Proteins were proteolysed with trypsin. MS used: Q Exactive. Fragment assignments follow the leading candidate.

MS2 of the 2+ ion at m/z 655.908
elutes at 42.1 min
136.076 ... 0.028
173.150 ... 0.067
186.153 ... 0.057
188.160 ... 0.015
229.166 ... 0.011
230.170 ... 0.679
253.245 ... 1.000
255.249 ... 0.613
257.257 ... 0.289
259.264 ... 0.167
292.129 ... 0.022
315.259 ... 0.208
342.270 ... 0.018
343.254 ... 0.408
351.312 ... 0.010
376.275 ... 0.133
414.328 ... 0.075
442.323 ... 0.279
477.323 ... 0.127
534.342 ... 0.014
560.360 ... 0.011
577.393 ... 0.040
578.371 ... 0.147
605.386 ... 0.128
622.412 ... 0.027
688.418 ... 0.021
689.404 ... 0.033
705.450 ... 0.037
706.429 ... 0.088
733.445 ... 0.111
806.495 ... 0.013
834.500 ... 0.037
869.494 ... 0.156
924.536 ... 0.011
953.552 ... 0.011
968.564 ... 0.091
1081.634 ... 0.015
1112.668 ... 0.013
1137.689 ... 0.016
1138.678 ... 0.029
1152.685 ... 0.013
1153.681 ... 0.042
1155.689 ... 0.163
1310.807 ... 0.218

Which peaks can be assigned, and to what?
136.076 [imm(Y)]; 230.170 [intact tag]; 315.259 [a1]; 343.254 [b1]; 376.275 [y1]; 414.328 [a2]; 442.323 [b2]; 477.323 [y2]; 560.360 [y3-18]; 577.393 [a3]; 578.371 [y3]; 605.386 [b3]; 688.418 [y4-18]; 689.404 [y4-17]; 705.450 [a4]; 706.429 [y4]; 733.445 [b4]; 806.495 [a5]; 834.500 [b5]; 869.494 [y5]; 968.564 [y6]; 1310.807 [p]

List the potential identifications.
[TMT6plex]-LVYQTTK[TMT6plex], 99%